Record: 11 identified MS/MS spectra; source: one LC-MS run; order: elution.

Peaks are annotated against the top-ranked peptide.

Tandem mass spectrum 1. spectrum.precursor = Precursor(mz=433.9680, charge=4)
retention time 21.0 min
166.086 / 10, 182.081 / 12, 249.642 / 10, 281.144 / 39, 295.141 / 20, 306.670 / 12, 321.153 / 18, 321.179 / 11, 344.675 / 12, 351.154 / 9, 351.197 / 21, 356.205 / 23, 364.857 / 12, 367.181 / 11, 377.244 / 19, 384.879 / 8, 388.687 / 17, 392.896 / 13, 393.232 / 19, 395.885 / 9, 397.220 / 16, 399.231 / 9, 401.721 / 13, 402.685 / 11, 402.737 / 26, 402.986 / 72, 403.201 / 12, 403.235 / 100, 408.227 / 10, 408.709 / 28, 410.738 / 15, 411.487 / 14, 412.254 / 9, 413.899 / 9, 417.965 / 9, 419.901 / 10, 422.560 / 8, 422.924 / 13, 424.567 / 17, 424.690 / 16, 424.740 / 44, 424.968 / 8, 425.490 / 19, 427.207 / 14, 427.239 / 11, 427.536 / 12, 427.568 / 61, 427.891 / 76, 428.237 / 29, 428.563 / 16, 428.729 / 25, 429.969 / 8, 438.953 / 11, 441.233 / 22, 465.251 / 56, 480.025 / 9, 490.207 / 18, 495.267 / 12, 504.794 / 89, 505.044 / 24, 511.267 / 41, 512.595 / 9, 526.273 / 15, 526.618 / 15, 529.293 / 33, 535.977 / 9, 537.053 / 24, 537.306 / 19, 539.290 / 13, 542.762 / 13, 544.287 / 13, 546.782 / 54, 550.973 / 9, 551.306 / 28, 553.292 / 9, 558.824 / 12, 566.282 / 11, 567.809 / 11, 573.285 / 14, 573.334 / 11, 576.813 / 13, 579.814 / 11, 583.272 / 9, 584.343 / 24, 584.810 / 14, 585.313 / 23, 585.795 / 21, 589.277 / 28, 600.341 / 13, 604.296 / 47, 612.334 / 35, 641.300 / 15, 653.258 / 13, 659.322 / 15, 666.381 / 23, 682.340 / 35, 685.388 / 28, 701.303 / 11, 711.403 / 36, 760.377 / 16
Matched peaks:
* 166.086 = y1 +F
* 351.197 = y5^2+
* 408.709 = y6^2+ +D
* 465.251 = y7^2+ +L
* 546.782 = y8^2+ +Y
* 364.857 = y8^3+
* 604.296 = y9^2+ +D
* 403.201 = y9^3+
* 526.273 = b6
* 641.300 = b7 +D
* 321.153 = b7^2+
* 402.685 = b8^2+ +Y
* 659.322 = y11-18^2+
Top hit: GPRSGADYLDNHKRF
Confidence: probable
Could also be: none
Modifications: none
Cleavages seen: 6 of 14
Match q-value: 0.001
Residues whose order the peaks leave open: G1-A6, N11-R14

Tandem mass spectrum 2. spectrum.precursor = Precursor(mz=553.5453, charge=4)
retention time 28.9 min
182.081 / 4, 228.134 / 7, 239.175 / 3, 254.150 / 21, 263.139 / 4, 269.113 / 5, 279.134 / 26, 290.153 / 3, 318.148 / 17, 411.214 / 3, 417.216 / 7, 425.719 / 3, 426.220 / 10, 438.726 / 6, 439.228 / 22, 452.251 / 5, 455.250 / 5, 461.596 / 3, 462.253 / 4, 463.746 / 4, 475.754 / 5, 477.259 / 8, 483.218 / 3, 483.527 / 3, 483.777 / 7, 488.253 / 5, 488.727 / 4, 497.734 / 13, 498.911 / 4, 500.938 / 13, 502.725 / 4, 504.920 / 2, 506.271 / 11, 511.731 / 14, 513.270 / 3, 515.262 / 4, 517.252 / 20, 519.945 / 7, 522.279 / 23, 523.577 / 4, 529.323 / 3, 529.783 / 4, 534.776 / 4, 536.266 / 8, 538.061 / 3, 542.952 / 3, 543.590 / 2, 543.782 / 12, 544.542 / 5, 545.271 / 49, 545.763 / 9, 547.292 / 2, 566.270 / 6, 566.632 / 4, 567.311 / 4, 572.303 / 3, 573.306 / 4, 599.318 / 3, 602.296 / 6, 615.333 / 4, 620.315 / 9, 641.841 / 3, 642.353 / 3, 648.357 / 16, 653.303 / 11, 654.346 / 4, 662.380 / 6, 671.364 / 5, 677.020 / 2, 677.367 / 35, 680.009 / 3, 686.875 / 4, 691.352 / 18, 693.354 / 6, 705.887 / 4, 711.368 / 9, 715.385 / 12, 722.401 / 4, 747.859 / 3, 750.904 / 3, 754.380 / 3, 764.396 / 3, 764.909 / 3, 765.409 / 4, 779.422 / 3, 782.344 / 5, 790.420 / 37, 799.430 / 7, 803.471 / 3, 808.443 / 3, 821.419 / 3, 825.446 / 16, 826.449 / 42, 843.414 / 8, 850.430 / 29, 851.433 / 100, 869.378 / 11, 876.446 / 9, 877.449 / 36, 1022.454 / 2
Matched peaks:
* 182.081 = y1 +Y
* 269.113 = y2 +S
* 567.311 = y5 +AKV
* 654.346 = y6 +S
* 711.368 = y7 +G
* 641.841 = y14^2+
* 686.875 = b15^2+
* 715.385 = b16^2+ +G
* 477.259 = b16^3+
* 750.904 = b17^2+ +A
* 500.938 = b17^3+
* 779.422 = b18^2+ +G
* 519.945 = b18^3+
* 615.333 = b21^3+ +SAK
* 648.357 = b22^3+ +V
* 677.367 = b23^3+ +S
* 693.354 = y7-18
* 764.396 = y8-18
* 821.419 = y9-18
* 411.214 = y9-18^2+
* 228.134 = b5-18^2+
* 513.270 = b6-17
* 642.353 = b14-18^2+
Top hit: TVKGSGKGVDVSVSAGAGSAKVSY
Confidence: probable
Could also be: none
Modifications: none
Cleavages seen: 9 of 23
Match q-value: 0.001
Residues whose order the peaks leave open: T1-D10, V11-A15, A20-K21

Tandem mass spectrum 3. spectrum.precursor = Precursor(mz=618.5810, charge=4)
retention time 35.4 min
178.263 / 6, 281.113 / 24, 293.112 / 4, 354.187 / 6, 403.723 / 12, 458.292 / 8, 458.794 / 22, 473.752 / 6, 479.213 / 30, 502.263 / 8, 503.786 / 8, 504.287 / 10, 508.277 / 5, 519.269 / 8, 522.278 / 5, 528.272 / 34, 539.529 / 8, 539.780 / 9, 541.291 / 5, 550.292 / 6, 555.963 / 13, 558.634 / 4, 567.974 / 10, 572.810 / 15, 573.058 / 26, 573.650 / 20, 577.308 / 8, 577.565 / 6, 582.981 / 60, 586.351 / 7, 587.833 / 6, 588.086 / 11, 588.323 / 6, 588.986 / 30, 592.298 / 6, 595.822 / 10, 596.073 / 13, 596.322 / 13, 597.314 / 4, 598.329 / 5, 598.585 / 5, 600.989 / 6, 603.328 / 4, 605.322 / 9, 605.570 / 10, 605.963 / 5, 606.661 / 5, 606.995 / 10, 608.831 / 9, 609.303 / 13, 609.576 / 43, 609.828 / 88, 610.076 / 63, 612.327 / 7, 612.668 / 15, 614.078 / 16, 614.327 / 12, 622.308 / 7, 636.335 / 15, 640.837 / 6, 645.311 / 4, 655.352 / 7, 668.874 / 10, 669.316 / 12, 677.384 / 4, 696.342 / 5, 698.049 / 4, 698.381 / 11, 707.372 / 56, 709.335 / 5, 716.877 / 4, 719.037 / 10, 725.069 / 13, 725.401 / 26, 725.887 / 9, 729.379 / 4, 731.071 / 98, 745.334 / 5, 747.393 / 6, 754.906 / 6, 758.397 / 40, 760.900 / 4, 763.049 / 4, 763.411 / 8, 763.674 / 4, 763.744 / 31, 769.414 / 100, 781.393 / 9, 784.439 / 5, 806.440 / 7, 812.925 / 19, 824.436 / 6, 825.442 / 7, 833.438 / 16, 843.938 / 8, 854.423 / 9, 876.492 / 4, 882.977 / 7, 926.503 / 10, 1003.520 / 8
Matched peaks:
* 281.113 = y2 +DF
* 508.277 = y4 +KV
* 636.335 = y5 +Q
* 707.372 = y6 +A
* 354.187 = y6^2+
* 806.440 = y7 +V
* 403.723 = y7^2+
* 668.874 = b12^2+
* 522.278 = b15^3+ +NGG
* 833.438 = b16^2+ +T
* 555.963 = b16^3+
* 882.977 = b17^2+ +V
* 588.986 = b17^3+
* 612.668 = b18^3+ +A
* 655.352 = b19^3+ +Q
* 698.049 = b20^3+ +K
* 731.071 = b21^3+ +V
* 769.414 = b22^3+ +D
* 473.752 = y9-18^2+
* 1003.520 = y10-18
* 502.263 = y10-18^2+
* 824.436 = b16-18^2+
* 614.078 = p-18^4+
* 614.327 = p-17^4+
Top hit: GVKKAHLM(+15.99)EVQVNGGTVAQKVDF
Confidence: probable
Could also be: none
Modifications: oxidation on M8
Cleavages seen: 9 of 22
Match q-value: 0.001
Residues whose order the peaks leave open: G1-V12, N13-G15

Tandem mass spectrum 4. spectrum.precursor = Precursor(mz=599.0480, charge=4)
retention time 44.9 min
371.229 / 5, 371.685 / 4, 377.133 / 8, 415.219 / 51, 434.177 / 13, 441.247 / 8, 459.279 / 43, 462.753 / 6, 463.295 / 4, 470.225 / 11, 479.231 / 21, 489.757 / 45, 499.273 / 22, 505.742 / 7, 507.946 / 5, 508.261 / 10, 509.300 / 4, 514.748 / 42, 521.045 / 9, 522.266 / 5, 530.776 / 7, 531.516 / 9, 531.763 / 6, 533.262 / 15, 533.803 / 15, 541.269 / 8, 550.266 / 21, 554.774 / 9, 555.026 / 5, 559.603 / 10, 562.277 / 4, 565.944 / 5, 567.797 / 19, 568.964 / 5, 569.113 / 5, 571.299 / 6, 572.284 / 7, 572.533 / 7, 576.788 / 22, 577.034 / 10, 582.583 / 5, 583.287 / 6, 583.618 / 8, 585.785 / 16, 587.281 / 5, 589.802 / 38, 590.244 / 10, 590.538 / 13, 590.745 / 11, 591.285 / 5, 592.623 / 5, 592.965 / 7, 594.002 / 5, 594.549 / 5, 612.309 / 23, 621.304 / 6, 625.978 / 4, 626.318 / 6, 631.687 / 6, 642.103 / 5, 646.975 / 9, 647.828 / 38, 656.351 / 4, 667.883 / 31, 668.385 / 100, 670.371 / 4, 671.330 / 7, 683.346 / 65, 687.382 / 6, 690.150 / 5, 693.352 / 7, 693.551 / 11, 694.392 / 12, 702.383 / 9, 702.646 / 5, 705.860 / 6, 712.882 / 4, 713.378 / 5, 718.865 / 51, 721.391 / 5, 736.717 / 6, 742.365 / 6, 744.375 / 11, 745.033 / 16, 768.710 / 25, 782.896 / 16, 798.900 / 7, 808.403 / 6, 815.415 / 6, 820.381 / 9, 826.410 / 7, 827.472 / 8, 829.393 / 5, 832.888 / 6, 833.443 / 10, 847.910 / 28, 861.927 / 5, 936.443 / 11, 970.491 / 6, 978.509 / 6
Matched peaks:
* 541.269 = y10^2+
* 576.788 = y11^2+ +A
* 612.309 = y12^2+ +A
* 647.828 = y13^2+ +A
* 683.346 = y14^2+ +A
* 718.865 = y15^2+ +A
* 782.896 = y16^2+ +Q
* 522.266 = y16^3+
* 826.410 = y17^2+ +S
* 861.927 = y18^2+ +A
* 671.330 = b5
* 742.365 = b6 +A
* 371.685 = b6^2+
* 829.393 = b7 +S
* 479.231 = b8^2+ +Q
* 514.748 = b9^2+ +A
* 550.266 = b10^2+ +A
* 585.785 = b11^2+ +A
* 621.304 = b12^2+ +A
* 533.262 = b15^3+ +AER
* 745.033 = b21^3+
* 768.710 = b22^3+ +A
* 470.225 = b8-18^2+
* 505.742 = b9-18^2+
* 594.549 = p-18^4+
Top hit: QRWAEASQAAAAAEREQAHAVAA
Confidence: confident
Could also be: none
Modifications: none
Cleavages seen: 12 of 22
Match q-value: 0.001
Residues whose order the peaks leave open: Q1-E5, E14-R15, E16-V21

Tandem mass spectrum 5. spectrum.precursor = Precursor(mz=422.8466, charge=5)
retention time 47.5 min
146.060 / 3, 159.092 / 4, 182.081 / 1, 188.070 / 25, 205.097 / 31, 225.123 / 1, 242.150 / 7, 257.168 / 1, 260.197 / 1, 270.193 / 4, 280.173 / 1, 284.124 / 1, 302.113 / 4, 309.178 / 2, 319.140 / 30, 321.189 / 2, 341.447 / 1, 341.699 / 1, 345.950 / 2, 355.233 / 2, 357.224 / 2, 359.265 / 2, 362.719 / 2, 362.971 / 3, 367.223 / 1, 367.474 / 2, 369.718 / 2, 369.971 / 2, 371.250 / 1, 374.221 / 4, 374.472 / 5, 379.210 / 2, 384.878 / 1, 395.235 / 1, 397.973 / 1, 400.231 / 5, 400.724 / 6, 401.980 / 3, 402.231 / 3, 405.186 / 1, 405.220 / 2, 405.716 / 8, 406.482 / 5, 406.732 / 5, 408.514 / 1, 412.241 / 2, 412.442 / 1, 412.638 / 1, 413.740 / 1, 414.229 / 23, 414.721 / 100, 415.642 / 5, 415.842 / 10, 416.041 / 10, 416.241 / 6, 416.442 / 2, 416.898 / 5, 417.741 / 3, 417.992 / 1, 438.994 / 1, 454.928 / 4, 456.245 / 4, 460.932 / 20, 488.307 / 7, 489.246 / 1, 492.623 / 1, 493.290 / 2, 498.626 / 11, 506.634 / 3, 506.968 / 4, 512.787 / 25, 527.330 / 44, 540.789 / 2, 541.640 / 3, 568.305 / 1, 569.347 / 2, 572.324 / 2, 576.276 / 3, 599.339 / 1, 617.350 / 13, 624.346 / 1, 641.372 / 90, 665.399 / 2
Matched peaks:
* 260.197 = y2 +KL
* 359.265 = y3 +V
* 488.307 = y4 +E
* 617.350 = y5 +E
* 309.178 = y5^2+
* 257.168 = b4^2+
* 460.932 = b12^3+
* 498.626 = b13^3+ +L
* 541.640 = b14^3+ +E
* 599.339 = y5-18
Top hit: RRSLLPQTSRNALEEVKL
Confidence: probable
Could also be: none
Modifications: none
Cleavages seen: 6 of 17
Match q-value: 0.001
Residues whose order the peaks leave open: R1-L4, L5-A12, K17-L18

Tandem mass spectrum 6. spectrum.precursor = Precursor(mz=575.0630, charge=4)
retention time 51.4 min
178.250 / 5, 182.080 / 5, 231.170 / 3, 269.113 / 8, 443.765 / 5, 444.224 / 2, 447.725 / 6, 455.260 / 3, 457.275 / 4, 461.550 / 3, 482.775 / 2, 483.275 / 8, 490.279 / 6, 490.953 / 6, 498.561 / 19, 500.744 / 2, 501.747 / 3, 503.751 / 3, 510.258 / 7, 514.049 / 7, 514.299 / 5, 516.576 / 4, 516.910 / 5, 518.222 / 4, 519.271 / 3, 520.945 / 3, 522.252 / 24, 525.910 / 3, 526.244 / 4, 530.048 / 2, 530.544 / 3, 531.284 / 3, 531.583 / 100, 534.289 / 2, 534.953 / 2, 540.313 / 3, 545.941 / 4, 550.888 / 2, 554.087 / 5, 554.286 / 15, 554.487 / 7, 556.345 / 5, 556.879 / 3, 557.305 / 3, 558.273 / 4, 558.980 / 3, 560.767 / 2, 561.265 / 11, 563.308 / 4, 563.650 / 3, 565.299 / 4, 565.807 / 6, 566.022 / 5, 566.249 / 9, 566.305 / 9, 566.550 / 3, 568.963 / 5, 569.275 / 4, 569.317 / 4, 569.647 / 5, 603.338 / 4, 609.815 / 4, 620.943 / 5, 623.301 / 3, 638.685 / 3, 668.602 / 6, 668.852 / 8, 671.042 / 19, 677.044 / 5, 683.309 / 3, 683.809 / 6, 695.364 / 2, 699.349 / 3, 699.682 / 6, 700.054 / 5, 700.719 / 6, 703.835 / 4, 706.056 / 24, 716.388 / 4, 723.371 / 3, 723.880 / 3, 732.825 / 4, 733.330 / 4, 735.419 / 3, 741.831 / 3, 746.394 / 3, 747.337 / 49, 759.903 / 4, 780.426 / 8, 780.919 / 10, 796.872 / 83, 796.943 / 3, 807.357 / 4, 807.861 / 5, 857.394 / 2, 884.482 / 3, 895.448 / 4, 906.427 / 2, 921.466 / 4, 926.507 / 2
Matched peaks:
* 182.080 = y1 +Y
* 269.113 = y2 +S
* 526.244 = y5 +ASV
* 623.301 = y6 +P
* 609.815 = y11^2+
* 457.275 = b5
* 556.345 = b6 +V
* 455.260 = b10^2+
* 540.313 = b12^2+ +VA
* 558.980 = b17^3+
* 677.044 = b21^3+
* 706.056 = b22^3+ +S
* 503.751 = y9-18^2+
Top hit: SKAAVVPGQAVAPPC(+57.02)KIPASVSY
Confidence: probable
Could also be: none
Modifications: carbamidomethylation on C15
Cleavages seen: 8 of 22
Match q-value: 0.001
Residues whose order the peaks leave open: S1-V5, P7-A10, V11-A12, P13-I17, A19-V21

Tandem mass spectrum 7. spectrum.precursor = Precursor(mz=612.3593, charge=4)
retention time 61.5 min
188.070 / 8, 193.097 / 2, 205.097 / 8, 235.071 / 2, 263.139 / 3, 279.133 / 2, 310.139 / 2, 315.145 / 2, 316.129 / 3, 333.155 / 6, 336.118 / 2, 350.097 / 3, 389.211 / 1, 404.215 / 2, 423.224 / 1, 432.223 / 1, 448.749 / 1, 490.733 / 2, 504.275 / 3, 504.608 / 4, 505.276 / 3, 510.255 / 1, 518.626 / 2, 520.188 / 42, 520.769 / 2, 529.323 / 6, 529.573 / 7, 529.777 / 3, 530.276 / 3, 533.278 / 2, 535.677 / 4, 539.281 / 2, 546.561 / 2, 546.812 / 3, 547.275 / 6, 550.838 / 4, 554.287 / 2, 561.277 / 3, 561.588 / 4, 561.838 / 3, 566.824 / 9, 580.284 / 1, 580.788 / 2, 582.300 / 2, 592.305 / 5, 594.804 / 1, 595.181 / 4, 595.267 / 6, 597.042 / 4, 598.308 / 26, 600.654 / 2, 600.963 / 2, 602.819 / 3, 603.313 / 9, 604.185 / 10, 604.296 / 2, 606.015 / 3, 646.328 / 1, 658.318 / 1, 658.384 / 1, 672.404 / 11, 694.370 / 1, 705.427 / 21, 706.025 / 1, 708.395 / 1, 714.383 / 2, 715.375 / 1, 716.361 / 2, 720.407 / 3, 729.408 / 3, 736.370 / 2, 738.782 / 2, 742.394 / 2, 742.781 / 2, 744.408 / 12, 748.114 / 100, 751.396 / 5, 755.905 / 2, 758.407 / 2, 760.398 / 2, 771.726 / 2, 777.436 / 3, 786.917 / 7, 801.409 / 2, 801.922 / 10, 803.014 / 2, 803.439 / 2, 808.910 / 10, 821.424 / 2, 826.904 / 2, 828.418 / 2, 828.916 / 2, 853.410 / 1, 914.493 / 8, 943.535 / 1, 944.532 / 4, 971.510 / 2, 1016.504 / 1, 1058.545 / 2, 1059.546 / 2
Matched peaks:
* 205.097 = y1 +W
* 333.155 = y2 +Q
* 432.223 = y3 +V
* 658.318 = y5 +PE
* 803.014 = b14^2+
* 535.677 = b14^3+
* 597.042 = b16^3+ +PS
* 672.404 = b18^3+ +PE
* 705.427 = b19^3+ +V
* 748.114 = b20^3+ +Q
* 315.145 = y2-18
* 316.129 = y2-17
* 510.255 = internal-PSPEV
Top hit: KIKQKVPGLRTELLPSPEVQW
Confidence: probable
Could also be: none
Modifications: none
Cleavages seen: 5 of 20
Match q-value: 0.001
Residues whose order the peaks leave open: K1-L14, P15-S16, P17-E18

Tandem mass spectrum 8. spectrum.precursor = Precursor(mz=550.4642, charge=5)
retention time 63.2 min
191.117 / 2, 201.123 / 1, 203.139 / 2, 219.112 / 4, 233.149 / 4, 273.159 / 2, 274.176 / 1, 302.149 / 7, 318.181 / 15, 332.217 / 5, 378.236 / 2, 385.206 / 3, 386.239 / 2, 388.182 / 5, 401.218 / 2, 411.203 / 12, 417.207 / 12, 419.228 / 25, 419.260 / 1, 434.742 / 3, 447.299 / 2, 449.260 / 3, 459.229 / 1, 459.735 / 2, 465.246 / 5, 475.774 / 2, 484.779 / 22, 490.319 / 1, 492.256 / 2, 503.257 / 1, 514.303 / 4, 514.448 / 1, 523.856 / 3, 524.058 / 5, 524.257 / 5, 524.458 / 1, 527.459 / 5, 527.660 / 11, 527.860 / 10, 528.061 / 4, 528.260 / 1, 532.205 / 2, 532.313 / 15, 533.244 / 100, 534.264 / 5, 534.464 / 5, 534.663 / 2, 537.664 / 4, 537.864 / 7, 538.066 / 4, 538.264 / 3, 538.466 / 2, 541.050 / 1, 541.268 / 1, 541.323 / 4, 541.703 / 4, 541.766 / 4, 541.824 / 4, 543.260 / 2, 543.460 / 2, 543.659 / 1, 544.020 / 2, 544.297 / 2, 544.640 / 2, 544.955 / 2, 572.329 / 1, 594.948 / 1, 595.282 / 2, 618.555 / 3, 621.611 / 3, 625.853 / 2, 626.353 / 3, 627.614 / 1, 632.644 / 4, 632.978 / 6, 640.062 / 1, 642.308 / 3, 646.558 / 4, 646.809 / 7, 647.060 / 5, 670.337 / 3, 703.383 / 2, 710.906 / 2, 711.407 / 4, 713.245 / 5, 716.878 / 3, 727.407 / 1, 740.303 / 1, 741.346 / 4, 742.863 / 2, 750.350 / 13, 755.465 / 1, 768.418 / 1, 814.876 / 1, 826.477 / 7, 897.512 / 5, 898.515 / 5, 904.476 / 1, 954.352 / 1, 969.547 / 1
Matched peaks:
* 459.229 = y4
* 434.742 = y8^2+
* 492.256 = y9^2+ +D
* 417.207 = y11^3+ +EH
* 594.948 = y15^3+
* 632.644 = y16^3+ +I
* 670.337 = y17^3+ +L
* 527.459 = y22^5+
* 740.303 = b6
* 750.350 = b12^2+
* 814.876 = b13^2+ +E
* 627.614 = b15^3+ +HD
* 741.346 = b12-18^2+
* 537.664 = p-64^5+
* 527.660 = y22^5+ M+1
* 527.860 = y22^5+ M+2
* 528.061 = y22^5+ M+3
* 537.864 = p-64^5+ M+1
* 538.066 = p-64^5+ M+2
* 538.264 = p-64^5+ M+3
* 595.282 = y15^3+ M+1
* 632.978 = y16^3+ M+1
Top hit: DYRM(+15.99)GTLIDRFDEHDGPVRGVHF
Confidence: probable
Could also be: none
Modifications: oxidation on M4
Cleavages seen: 9 of 22
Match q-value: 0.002
Residues whose order the peaks leave open: Y2-T6, D9-D12, G16-R19, G20-F23

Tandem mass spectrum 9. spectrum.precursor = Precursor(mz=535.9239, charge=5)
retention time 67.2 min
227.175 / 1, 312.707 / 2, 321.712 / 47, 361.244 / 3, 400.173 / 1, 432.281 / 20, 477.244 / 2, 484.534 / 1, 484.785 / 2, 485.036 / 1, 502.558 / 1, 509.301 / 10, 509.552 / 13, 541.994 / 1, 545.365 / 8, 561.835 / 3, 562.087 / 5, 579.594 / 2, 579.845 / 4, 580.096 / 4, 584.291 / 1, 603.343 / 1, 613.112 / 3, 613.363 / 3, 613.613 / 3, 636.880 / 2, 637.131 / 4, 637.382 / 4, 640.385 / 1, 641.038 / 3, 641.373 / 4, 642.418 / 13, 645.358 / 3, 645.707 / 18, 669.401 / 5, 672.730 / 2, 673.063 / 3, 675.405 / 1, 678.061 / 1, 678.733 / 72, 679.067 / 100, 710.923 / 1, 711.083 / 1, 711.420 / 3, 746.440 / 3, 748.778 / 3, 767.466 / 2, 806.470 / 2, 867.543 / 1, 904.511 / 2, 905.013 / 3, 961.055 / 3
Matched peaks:
* 361.244 = y3 +TKL
* 432.281 = y4 +A
* 545.365 = y5 +L
* 642.418 = y6 +P
* 321.712 = y6^2+
* 227.175 = b2 +LI
* 645.707 = b18^3+
* 678.733 = b19^3+ +V
* 711.083 = b20^3+ +P
* 748.778 = b21^3+ +L
* 312.707 = y6-18^2+
* 603.343 = b12-18^2+
* 679.067 = b19^3+ M+1
Top hit: LIAVKGEAKPTDKEIIIDVPLATKL
Confidence: probable
Could also be: none
Modifications: none
Cleavages seen: 6 of 24
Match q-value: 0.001
Residues whose order the peaks leave open: A3-D18, T23-L25

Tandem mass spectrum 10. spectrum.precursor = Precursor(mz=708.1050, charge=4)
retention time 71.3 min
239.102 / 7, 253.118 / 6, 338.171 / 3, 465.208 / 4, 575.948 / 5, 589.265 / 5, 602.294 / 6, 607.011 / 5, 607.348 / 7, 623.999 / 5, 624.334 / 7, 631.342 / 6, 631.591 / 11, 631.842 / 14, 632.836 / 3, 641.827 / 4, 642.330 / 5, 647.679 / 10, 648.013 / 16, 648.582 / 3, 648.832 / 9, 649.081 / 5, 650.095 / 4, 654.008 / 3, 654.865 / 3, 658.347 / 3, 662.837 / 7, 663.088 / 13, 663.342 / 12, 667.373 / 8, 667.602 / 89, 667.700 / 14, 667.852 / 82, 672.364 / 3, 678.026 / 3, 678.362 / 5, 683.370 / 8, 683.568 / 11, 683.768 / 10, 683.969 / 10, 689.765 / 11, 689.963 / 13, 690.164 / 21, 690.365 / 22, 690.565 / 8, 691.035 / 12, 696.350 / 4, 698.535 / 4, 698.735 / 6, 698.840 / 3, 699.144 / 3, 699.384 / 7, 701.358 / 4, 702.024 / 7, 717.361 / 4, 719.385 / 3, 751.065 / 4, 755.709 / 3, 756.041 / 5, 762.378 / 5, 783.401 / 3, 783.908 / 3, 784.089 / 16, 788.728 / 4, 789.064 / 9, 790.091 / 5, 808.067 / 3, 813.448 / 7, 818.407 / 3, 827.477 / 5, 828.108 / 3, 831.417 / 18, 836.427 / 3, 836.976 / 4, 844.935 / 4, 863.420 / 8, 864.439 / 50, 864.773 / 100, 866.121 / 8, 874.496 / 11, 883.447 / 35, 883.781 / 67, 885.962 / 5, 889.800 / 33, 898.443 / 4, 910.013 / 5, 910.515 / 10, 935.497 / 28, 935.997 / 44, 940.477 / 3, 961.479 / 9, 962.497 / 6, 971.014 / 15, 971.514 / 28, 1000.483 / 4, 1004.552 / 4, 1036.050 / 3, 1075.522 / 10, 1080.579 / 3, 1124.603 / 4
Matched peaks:
* 239.102 = y2 +GY
* 338.171 = y3 +V
* 783.401 = b13^2+
* 863.420 = b14^2+ +C(+57.02)
* 575.948 = b14^3+
* 755.709 = b19^3+
* 788.728 = b20^3+ +V
* 831.417 = b22^3+ +GA
* 864.439 = b23^3+ +V
* 883.447 = b24^3+ +G
* 756.041 = b19^3+ M+1
* 783.908 = b13^2+ M+1
* 789.064 = b20^3+ M+1
* 864.773 = b23^3+ M+1
* 883.781 = b24^3+ M+1
Top hit: HKKETC(+57.02)EPVTIIEC(+57.02)PPM(+15.99)VVVGAVGY
Confidence: probable
Could also be: none
Modifications: carbamidomethylation on C6, carbamidomethylation on C14 and oxidation on M17
Cleavages seen: 7 of 24
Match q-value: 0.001
Residues whose order the peaks leave open: H1-E13, P15-V19, G21-A22

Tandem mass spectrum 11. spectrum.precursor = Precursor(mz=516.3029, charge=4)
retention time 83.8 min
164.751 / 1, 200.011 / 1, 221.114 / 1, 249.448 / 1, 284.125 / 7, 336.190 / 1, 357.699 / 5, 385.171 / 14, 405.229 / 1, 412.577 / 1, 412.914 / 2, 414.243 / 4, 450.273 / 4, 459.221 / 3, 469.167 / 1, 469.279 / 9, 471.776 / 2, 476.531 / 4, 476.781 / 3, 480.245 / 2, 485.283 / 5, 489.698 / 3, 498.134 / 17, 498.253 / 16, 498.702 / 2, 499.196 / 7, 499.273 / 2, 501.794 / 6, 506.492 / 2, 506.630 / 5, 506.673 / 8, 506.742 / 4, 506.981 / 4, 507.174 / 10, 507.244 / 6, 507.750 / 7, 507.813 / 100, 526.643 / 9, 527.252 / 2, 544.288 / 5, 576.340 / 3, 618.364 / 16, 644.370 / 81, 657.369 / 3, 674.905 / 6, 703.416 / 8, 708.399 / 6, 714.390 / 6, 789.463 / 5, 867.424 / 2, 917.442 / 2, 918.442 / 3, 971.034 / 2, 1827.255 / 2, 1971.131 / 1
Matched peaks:
* 336.190 = y3 +GFL
* 544.288 = y5 +AH
* 657.369 = y6 +L
* 714.390 = y7 +G
* 357.699 = y7^2+
* 789.463 = y15^2+
* 526.643 = y15^3+
* 414.243 = b4
* 485.283 = b5 +A
* 618.364 = b12^2+
* 412.577 = b12^3+
* 674.905 = b13^2+ +I
* 450.273 = b13^3+
* 703.416 = b14^2+ +G
* 469.279 = b14^3+
* 506.981 = b15^3+ +L
* 576.340 = b17^3+ +AH
* 644.370 = b19^3+ +GF
* 412.914 = b12^3+ M+1
Top hit: RTGVAPVLRGVEIGLAHGFL
Confidence: probable
Could also be: none
Modifications: none
Cleavages seen: 8 of 19
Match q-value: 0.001
Residues whose order the peaks leave open: R1-V4, P6-E12, A16-H17, G18-F19

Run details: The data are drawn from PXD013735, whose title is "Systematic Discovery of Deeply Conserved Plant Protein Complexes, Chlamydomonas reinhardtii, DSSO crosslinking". Sample from Chlamydomonas reinhardtii. Co-fractionation and crosslinking mass spectrometry to discover conserved protein complexes in Chlamydomonas reinhardtii. A native cell extract was separated by size exclusion chromatography. Each fraction was crosslinked with DSSO and digested with trypsin or chymotrypsin, and each digest was run twice. The proteins had been digested by chymotrypsin. For these measurements the instrument was Orbitrap Fusion Lumos and fragmentation was done by CID.